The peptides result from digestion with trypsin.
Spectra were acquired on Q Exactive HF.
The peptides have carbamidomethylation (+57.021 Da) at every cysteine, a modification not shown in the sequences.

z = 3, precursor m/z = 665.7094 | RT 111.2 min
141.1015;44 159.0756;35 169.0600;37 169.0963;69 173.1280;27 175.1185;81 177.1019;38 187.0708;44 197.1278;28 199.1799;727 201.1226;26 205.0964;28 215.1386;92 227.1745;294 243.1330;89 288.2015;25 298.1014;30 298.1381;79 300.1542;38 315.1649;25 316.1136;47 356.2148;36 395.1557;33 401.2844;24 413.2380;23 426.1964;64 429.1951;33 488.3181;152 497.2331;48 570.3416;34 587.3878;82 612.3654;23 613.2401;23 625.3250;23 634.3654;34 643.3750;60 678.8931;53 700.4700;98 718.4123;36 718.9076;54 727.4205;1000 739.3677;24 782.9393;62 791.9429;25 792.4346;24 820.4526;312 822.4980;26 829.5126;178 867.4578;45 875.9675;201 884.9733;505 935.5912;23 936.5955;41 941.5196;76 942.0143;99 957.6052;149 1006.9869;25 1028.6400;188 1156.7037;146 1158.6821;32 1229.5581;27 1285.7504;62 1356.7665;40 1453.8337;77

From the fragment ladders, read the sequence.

Since the precursor at m/z 665.7094 has charge 3+, its neutral mass is 1994.106 Da.

y series, reading in from the C-terminus, initial value water plus a proton (19.018):
y1 175.1185: +156.1007 = R
y2 288.2015: +113.0830 = L/I
y3 401.2844: +113.0829 = L/I
y4 488.3181: +87.0337 = S
y5 587.3878: +99.0697 = V
y6 700.4700: +113.0822 = L/I
y7 829.5126: +129.0426 = E
y8 957.6052: +128.0926 = K
y9 1028.6400: +71.0348 = A
y10 1156.7037: +128.0637 = Q
y11 1285.7504: +129.0467 = E
y13 1453.8337: +168.0833 = a gap (could be A + P, in either order)
From the end of the y ladder to the whole peptide (MH+): 541.28 = a gap, left open

For the b series, read from the N-terminus and start from a proton (1.007):
b2 227.1745: +226.1672 = a mass that would fit L/I + L/I
b3 356.2148: +129.0403 = E
b4 413.2380: +57.0232 = G

Joining the ladders at b 413.2380 and y 1453.8337: 129.05 = E

From these steps alone: [226.1672 Da]EGE[168.0833 Da]EQAKELVSLLR. Each L may be isoleucine.

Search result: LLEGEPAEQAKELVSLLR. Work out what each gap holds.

The gap of 226.1672 is LL, calculated 226.168.
The gap of 168.0833 is PA, calculated 168.090.
Whole peptide: calculated 1994.105 Da, measured 1994.106.

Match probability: 99%
Assigned peaks:
141.1015	internal PA-CO
159.0756	internal EG-CO
169.0600	internal EG-H2O
169.0963	internal PA
173.1280	internal SL-CO
175.1185	y(1)
187.0708	internal EG
199.1799	a(2)
201.1226	internal SL
215.1386	internal LE-CO
227.1745	b(2)
243.1330	internal LE
288.2015	y(2)
298.1014	internal EGE-H2O
298.1381	internal EPA
300.1542	internal LEG
316.1136	internal EGE
356.2148	b(3)
401.2844	y(3)
413.2380	b(4)
426.1964	internal PAEQ
429.1951	internal LEGE
488.3181	y(4)
497.2331	internal PAEQA
570.3416	y(10)-NH3(2+)
587.3878	y(5)
625.3250	internal PAEQAK
634.3654	y(11)-H2O(2+)
643.3750	y(11)(2+)
678.8931	y(12)(2+)
700.4700	y(6)
718.4123	y(13)-H2O(2+)
718.9076	y(13)-NH3(2+)
727.4205	y(13)(2+)
782.9393	y(14)-H2O(2+)
791.9429	y(14)(2+)
820.4526	y(15)(2+)
829.5126	y(7)
875.9675	y(16)-H2O(2+)
884.9733	y(16)(2+)
941.5196	y(17)(2+)
942.0143	y(17)(2+) M+1
957.6052	y(8)
1028.6400	y(9)
1156.7037	y(10)
1285.7504	y(11)
1453.8337	y(13)